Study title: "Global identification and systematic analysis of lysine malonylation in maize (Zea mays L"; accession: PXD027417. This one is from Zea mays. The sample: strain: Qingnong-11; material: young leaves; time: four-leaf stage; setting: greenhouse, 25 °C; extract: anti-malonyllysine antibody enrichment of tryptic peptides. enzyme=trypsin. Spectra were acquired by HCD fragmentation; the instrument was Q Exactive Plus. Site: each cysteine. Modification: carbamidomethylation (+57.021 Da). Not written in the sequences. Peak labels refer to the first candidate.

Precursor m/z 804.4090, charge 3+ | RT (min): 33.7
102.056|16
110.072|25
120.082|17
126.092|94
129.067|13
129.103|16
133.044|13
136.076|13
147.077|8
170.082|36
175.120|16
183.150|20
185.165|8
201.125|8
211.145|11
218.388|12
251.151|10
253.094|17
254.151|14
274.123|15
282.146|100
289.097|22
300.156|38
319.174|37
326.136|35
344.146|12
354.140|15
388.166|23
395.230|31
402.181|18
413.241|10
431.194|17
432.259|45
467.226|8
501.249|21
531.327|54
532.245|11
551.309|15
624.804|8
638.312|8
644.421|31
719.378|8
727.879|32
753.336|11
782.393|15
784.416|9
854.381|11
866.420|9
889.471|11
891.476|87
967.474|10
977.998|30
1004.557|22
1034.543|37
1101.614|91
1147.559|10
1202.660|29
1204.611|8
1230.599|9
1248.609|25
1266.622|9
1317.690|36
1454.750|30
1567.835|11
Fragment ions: y1 +R (175.120) | y3 +GS (319.174) | y4 +I (432.259) | y5 +V (531.327) | y8 +SCL (891.476) | y9 +L (1004.557) | y10 +P (1101.614) | y10^2 (551.309) | y11 +T (1202.660) | y12 +D (1317.690) | y13 +H (1454.750) | y13^2 (727.879) | y14 +I (1567.835) | y14^2 (784.416) | y17^2 +CQV (977.998) | y18^2 +L (1034.543) | b2 +EK[Malonyl] (344.146) | y16-NH3^2 (889.471) | b2-H2O (326.136) | a1 (102.056) | int(PL-CO) (183.150) | int(LS) (201.125) | int(PL) (211.145) | int(IH) (251.151) | int(HD) (253.094) | int(LC) (274.123) | int(CQ) (289.097) | int(HDT) (354.140) | int(CQV) (388.166) | int(LCQ) (402.181) | int(IHDT) (467.226) | int(LCQV) (501.249) | imm. H (110.072) | imm. C(cam) (133.044)
Possible identities:
- EK[Malonyl]LCQVIHDTPLSCLVIGSR (almost certain)
Molecular formula: C102H171N29O34S2 | Precursor error: +2.8 ppm | Intensity explained: 59% | Stretches of unproven order: E1-K2, C4-V6, S13-L15, G18-S19